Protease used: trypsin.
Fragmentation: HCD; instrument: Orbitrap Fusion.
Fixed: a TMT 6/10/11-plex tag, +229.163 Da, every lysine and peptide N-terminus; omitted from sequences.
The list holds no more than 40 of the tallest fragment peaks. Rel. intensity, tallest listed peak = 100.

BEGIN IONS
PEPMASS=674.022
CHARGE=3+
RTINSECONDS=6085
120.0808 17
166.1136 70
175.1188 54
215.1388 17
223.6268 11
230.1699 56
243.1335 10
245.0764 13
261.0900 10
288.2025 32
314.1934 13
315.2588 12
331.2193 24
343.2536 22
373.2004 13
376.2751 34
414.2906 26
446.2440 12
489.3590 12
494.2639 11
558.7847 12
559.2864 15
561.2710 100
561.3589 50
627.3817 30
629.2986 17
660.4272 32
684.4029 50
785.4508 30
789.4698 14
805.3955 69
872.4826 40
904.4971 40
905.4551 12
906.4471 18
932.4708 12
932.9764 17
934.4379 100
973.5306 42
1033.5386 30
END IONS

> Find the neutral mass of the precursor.
2019.044 Da = 3 × (m/z − 1.00728).

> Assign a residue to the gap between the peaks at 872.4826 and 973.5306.
The two peaks differ by 101.0480; this matches threonine (T), residue mass 101.0477.

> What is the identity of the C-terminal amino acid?
R, arginine.

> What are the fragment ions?
175.1188 -> y1 +R | 288.2025 -> y2 +I | 627.3817 -> y5 +PLE | 314.1934 -> y5²⁺ | 684.4029 -> y6 +G | 785.4508 -> y7 +T | 872.4826 -> y8 +S | 973.5306 -> y9 +T | 331.2193 -> b1 +T | 446.2440 -> b2 +D | 561.2710 -> b3 +D | 805.3955 -> b5 +IM | 934.4379 -> b6 +E | 906.4471 -> a6 | 215.1388 -> internal IT | 243.1335 -> internal EI | 261.0900 -> internal ME | 230.1699 -> whole tag

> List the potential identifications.
TDDIMEITSTGPLEIR
Assignment confidence: 99%

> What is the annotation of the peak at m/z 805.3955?
The peak at m/z 805.3955 is the ion b5, which here means the first 5 residues (TDDIM), charge 1+.

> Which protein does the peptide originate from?
Guanine nucleotide-binding protein-like 3 homolog (Ns1, Q8MT06), residues 462 to 477.